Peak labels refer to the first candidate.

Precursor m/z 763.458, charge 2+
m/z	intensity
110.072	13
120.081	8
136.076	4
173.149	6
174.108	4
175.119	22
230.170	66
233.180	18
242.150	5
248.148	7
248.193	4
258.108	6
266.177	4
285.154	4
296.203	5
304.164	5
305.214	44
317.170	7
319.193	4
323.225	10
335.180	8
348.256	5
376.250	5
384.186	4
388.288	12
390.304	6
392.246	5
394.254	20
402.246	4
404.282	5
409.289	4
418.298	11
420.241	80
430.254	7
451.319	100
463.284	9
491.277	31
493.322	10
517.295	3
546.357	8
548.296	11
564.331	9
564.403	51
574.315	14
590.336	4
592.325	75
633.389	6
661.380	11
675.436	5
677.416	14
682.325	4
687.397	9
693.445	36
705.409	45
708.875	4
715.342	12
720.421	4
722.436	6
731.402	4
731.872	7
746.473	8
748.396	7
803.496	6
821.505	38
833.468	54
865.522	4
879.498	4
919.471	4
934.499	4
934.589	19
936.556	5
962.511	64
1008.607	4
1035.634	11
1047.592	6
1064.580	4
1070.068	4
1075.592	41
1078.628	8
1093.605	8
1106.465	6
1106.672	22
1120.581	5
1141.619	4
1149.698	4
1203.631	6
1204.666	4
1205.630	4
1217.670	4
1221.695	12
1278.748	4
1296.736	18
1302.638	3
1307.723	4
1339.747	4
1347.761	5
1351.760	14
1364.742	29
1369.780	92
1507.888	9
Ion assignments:
m/z 451.319: y1
m/z 564.403: y2
m/z 693.445: y3
m/z 821.505: y4
m/z 934.589: y5
m/z 1035.634: y6
m/z 1106.672: y7
m/z 420.241: b1
m/z 491.277: b2
m/z 592.325: b3
m/z 705.409: b4
m/z 833.468: b5
m/z 962.511: b6
m/z 1075.592: b7
m/z 675.436: y3-H2O
m/z 803.496: y4-H2O
m/z 574.315: b3-H2O
m/z 687.397: b4-H2O
m/z 392.246: a1
m/z 463.284: a2
m/z 564.331: a3
m/z 677.416: a4
m/z 1047.592: a7
m/z 242.150: internal-IQ
m/z 258.108: internal-QE
m/z 305.214: tag ion
Assignment: [TMTpro]-DATIQELK[TMTpro] - high, 99%
Modified residues: a TMTpro tag on the N-terminus and a TMTpro tag on K8 | Molecular formula: C55[13C]14H118N12[15N]4O21 | Calculated mass: 1524.9009 Da | Explained intensity: 54% | Bond coverage: 7 of 7 | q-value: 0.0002 | Species: Mus musculus | Observed mass: 1524.901 Da

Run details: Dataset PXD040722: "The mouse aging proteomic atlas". Species sampled: Mus musculus. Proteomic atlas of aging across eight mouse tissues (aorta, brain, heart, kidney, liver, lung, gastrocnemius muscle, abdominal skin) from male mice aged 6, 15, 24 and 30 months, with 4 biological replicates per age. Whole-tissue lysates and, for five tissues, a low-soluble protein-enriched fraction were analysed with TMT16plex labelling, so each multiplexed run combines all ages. Sample details: strain: C57BL/6J; genotype: wild type; mixed in run: ages 6, 15, 24 and 30 months. Protease: trypsin. These spectra were measured on Orbitrap Fusion Lumos.